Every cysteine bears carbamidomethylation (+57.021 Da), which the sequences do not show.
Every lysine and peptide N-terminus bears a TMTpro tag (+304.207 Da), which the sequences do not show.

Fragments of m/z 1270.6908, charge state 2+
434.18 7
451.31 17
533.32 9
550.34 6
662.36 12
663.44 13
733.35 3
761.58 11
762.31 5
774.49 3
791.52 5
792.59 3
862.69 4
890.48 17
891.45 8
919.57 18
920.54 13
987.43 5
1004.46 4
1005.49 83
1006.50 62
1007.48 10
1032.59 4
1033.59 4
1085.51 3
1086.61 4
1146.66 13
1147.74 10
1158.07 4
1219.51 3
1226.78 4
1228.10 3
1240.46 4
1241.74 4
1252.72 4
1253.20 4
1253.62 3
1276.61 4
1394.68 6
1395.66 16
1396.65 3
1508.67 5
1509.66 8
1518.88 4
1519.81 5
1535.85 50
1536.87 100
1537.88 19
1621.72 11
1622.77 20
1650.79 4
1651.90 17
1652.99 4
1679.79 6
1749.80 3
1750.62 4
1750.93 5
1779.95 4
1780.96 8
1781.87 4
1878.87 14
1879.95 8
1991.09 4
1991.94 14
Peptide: EVEVEDPYENLGAQLVK
Match confidence: confident, 99%
Modifications: only the fixed ones | Chemical formula: C101[13C]14H184N22[15N]4O37 | Monoisotopic mass: 2539.3667 Da | Mass error: +0.1 ppm | Matched intensity: 59% | Bond coverage: 13 of 16 | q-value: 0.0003 | Source protein: Chaperonin GroEL (groEL, A0A291QDT9) | Position in protein: 58-74 | Taxon: Streptomyces formicae | Order taken from the database: E1-V2, P7-E9
Annotated peaks: {"y(1)": 451.31, "b(2)": 533.32, "y(2)": 550.34, "b(3)": 662.36, "y(3)": 663.44, "a(4)": 733.35, "b(4)": 761.58, "y(4)-NH3": 774.49, "y(4)": 791.52, "y(4) iso1": 792.59, "y(5)": 862.69, "b(5)": 890.48, "b(5) iso1": 891.45, "y(6)": 919.57, "y(6) iso1": 920.54, "b(6)-H2O": 987.43, "y(15)++": 1004.46, "b(6)": 1005.49, "b(6) iso1": 1006.50, "y(7)": 1032.59, "b(7)-NH3": 1085.51, "y(8)": 1146.66, "y(8) iso1": 1147.74, "b(9)": 1394.68, "b(10)": 1508.67, "y(11)-NH3": 1518.88, "y(11)": 1535.85, "b(11)": 1621.72, "b(13)": 1749.80, "b(13) iso1": 1750.62, "y(13)": 1779.95, "y(14)": 1878.87, "y(14) iso1": 1879.95}

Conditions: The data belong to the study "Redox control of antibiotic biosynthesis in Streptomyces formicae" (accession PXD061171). Taxonomy: Streptomyces formicae. Conditions of this sample: material: whole-cell biomass; medium: SFM agar; time: 5 days growth. Enzyme used for proteolysis: trypsin. Instrument: Orbitrap Eclipse (fragmentation by CID). Fragments were measured at unit resolution, so match them within 0.5 m/z.